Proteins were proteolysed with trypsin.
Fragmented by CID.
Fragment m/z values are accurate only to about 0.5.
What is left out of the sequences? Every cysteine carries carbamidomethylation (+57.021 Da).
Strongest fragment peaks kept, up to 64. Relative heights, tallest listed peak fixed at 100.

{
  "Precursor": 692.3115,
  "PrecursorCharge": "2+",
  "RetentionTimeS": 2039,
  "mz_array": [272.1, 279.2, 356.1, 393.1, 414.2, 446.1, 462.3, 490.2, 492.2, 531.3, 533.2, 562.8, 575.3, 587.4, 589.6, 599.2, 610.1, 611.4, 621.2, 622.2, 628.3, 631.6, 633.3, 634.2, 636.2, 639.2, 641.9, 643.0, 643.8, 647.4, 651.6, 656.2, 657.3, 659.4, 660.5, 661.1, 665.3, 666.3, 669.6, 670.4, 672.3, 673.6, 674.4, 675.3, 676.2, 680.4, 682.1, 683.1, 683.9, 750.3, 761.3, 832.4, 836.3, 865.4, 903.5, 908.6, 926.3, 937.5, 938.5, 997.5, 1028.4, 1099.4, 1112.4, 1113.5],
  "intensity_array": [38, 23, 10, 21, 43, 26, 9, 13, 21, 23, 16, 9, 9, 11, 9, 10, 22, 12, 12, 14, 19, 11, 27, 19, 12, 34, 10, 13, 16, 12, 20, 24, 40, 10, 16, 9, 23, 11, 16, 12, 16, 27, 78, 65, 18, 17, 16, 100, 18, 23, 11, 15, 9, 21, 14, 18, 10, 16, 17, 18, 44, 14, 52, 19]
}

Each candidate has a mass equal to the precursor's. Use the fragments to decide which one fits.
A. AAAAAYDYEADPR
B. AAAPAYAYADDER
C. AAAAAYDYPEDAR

AAAAAYDYEADPR, choice A.

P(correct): 0.99
Assigned peaks: 272.1 -> y2; 356.1 -> b5; 587.4 -> y5; 621.2 -> y11^2+; 683.1 -> parent-18^2+; 750.3 -> y6; 865.4 -> y7; 926.3 -> b9; 997.5 -> b10; 1028.4 -> y8; 1099.4 -> y9; 1112.4 -> b11; 1113.5 -> b11 isotope